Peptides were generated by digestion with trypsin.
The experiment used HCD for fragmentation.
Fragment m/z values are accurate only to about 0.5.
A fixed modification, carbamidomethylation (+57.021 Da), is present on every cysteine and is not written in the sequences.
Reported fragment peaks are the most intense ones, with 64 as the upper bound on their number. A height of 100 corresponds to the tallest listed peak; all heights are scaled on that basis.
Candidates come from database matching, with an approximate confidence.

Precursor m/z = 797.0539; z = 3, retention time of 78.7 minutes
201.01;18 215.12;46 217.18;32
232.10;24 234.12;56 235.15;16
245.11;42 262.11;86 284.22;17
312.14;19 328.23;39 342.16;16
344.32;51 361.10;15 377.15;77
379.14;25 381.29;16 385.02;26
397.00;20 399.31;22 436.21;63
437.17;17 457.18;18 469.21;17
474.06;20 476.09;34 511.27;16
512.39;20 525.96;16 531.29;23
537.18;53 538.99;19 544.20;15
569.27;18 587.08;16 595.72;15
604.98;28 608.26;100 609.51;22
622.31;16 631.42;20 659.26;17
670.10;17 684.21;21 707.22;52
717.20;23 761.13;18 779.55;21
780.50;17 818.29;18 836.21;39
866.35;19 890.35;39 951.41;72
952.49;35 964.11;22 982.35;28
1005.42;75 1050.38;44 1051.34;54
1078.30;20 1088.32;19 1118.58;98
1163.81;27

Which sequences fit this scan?
1) ELCTTYDVLMIVDEVATGFGR | confident, 99%

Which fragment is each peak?
232.10: y2
379.14: y3
436.21: y4
537.18: y5
608.26: y6
707.22: y7
836.21: y8
951.41: y9
1050.38: y10
525.96: y10++
982.35: b8
670.10: b11++
361.10: y3-H2O
818.29: y8-H2O
587.08: b5-H2O
215.12: a2
604.98: b10-H2O++ or b5
437.17: y4 13C
952.49: y9 13C

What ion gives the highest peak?
m/z 608.26 = y6; the last 6 residues (ATGFGR), charge 1+.

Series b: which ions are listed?
b8 and b11.

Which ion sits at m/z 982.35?
At m/z 982.35: b8, corresponding to the first 8 residues (ELCTTYDV), charge 1+.

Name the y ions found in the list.
y2, y3, y4, y5, y6, y7, y8, y9 and y10.